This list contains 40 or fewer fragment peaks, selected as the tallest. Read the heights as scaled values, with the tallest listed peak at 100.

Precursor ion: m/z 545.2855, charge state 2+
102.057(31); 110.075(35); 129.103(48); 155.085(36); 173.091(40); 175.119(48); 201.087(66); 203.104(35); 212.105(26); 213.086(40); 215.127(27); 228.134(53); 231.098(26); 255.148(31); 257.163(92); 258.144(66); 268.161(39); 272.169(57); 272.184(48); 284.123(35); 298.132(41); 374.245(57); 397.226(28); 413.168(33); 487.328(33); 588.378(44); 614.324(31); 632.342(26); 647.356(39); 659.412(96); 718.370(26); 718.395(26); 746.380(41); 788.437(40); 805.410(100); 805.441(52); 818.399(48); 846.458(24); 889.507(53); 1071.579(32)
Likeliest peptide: AETEATLVQK
Conf.: high, 90%
Formula: C46H80N12O18 | Theoretical neutral mass: 1088.5714 Da | Mass error: -13.7 ppm | Explained intensity: 40% | Backbone bonds with an ion: 5 of 9 | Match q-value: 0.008 | Species: Mus musculus | Observed mass: 1088.556 Da | Stretches of unproven order: A1-E2, T3-E4, V8-K10
Fragment annotation: y3 374.245, y4 487.328, y5 588.378, y6 659.412, y8 889.507, b2 201.087, y1-H2O 129.103, y2-H2O 257.163, y2-NH3 258.144, b3-H2O 284.123, b4-H2O 413.168, a2 173.091, E immonium 102.057

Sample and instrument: The specimen is from Mus musculus. Testis lysates immunoprecipitated with anti-GFP mAb magnetic beads; SDS elution, TCA precipitation, reduction/alkylation, trypsin digestion; nanoLC C18 90 min gradient on TripleTOF 5600, IDA mode. Proteins were subjected to digestion with trypsin. The mass spectrometer was TripleTOF 5600.